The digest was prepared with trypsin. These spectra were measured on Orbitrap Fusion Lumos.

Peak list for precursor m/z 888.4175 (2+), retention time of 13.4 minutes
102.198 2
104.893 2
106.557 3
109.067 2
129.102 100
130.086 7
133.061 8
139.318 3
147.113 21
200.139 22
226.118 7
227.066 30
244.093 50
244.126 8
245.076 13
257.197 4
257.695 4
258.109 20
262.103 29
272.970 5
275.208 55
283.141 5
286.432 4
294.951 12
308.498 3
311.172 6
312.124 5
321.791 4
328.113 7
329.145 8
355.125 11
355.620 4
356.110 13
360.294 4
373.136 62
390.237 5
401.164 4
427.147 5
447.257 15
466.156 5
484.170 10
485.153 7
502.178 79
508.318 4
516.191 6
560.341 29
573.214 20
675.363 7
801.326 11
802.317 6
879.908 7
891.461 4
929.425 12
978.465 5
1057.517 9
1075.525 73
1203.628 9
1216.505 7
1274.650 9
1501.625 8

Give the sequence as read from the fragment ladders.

The precursor ion at m/z 888.4175 carries charge 2+, so its neutral mass is 1774.820 Da.

The y-ion series, read from the C-terminus, with a start of 19.018 (water plus a proton):
y1 147.113: +128.095 = K
y2 275.208: +128.095 = K
y3 390.237: +115.029 = D
y4 447.257: +57.020 = G
y5 560.341: +113.084 = L/I
y6 675.363: +115.022 = D
y? 978.465: +303.102 = a gap, left open
y? 1075.525: +97.060 = P
y? 1203.628: +128.103 = K
y? 1274.650: +71.022 = A
Delta mass, final y ion to intact peptide (MH+): 501.18 = a gap, left open

b series, read from the N-terminus, starting from a proton (1.007):
b2 245.076: +244.069 = possibly D + E, or M(+15.99) + P
b3 373.136: +128.060 = Q
b4 502.178: +129.042 = E
b5 573.214: +71.036 = A
b? 1216.505: +643.291 = a gap, left open
b? 1501.625: +285.120 = a gap, left open
(MH+ - H2O) less the final b ion: 256.19 = maybe K + K

Reading, N- to C-terminus: (244.069 Da)QEAKP(303.102 Da)DLGDKK (unresolved stretches are given as masses). Read L as L or I.

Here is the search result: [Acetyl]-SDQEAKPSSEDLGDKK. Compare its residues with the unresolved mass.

244.069: [Acetyl]-SD, 244.070 by calculation
303.102: SSE, 303.107 by calculation
Total: 1774.822 Da calculated, 1774.820 Da from the precursor.

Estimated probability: 99%
Fragment ions:
y1-H2O	129.102
y1-NH3	130.086
y1	147.113
AK internal	200.139
b2-H2O	227.066
DQ internal	244.093
b2	245.076
y2-H2O	257.197
QE internal	258.109
y2	275.208
QEA internal	329.145
b3-H2O	355.125
b3-NH3	356.110
b3	373.136
y3	390.237
PSSE internal	401.164
y4	447.257
b4-H2O	484.170
b4-NH3	485.153
b4	502.178
PSSED internal	516.191
y5	560.341
b5	573.214
y6	675.363
prec-NH3(2+)	879.908
y9	978.465
y10-H2O	1057.517
y10	1075.525
y11	1203.628
b11	1216.505
y12	1274.650
b14	1501.625